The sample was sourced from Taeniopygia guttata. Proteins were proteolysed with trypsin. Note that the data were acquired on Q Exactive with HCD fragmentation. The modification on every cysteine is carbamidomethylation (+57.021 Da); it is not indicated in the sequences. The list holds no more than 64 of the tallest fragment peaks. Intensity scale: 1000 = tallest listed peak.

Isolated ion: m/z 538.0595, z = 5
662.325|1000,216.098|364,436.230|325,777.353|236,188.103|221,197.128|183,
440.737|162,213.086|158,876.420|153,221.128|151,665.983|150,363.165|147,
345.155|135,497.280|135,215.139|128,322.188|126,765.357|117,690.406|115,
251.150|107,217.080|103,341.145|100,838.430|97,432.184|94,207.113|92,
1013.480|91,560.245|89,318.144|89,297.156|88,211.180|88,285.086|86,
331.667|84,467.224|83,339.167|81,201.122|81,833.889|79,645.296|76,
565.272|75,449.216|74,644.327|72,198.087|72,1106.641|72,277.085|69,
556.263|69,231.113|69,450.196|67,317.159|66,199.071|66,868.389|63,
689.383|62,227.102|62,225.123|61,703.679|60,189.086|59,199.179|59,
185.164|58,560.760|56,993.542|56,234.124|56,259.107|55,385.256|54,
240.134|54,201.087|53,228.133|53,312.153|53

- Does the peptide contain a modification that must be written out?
  No, none to report.

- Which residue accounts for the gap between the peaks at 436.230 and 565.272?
  The spacing comes out at 129.042. That corresponds to glutamate (E), residue mass 129.043.

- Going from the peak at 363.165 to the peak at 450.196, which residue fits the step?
  The two peaks differ by 87.031; this matches serine (S), residue mass 87.032.

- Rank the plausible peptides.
  NTFSQLSELHCDKLHVDPENFR
Chance of being right: 99%

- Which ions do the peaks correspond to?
  * 322.188 = y2
* 436.230 = y3
* 565.272 = y4
* 662.325 = y5
* 331.667 = y5(2+)
* 777.353 = y6
* 876.420 = y7
* 1013.480 = y8
* 765.357 = y12(2+)
* 833.889 = y13(2+)
* 556.263 = y13(3+)
* 665.983 = y16(3+)
* 703.679 = y17(3+)
* 216.098 = b2
* 363.165 = b3
* 450.196 = b4
* 645.296 = y5-NH3
* 198.087 = b2-H2O
* 199.071 = b2-NH3
* 345.155 = b3-H2O
* 432.184 = b4-H2O
* 560.245 = b5-H2O
* 188.103 = a2
* 189.086 = int(SE-CO)
* 201.122 = int(LS)
* 213.086 = int(DP)
* 217.080 = int(SE)
* 227.102 = int(PE)
* 251.150 = int(LH)
* 312.153 = int(VDP)
* 341.145 = int(PEN)
* 449.216 = int(HVDP)
* 467.224 = int(SELH)

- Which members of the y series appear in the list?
  y2, y3, y4, y5, y6, y7, y8, y12, y13, y16 and y17.

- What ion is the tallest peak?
  Peak m/z 662.325 -> y5: the last 5 residues (PENFR), charge 1+.

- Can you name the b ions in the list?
  b2, b3 and b4.

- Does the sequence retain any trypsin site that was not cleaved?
  1 (after K13).